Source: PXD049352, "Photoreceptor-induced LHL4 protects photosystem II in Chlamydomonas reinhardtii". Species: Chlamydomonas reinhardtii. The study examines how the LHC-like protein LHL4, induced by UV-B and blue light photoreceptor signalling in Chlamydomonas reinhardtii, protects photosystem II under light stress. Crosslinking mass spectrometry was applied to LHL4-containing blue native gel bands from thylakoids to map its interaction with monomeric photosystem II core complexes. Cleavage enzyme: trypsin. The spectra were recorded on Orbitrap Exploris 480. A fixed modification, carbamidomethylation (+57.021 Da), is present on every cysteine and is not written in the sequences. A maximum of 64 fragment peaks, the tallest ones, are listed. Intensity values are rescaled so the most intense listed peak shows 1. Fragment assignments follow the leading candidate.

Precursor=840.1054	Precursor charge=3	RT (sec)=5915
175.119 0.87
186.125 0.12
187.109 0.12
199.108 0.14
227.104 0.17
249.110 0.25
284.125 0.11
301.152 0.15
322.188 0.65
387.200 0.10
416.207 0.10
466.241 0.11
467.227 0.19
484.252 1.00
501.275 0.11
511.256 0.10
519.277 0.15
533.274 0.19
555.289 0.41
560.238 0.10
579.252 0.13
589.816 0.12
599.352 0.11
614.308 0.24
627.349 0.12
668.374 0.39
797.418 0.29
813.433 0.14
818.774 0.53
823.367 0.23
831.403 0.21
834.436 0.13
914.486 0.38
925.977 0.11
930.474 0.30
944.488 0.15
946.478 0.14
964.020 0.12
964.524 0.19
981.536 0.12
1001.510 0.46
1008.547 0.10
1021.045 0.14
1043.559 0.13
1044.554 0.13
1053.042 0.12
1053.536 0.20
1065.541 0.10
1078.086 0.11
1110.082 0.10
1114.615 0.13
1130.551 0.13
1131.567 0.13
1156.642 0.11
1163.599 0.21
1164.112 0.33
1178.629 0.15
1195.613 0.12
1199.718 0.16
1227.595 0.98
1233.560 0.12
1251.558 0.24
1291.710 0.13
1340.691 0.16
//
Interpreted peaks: nothing assigned
Best candidate: unassigned
Observed mass: 2517.294 Da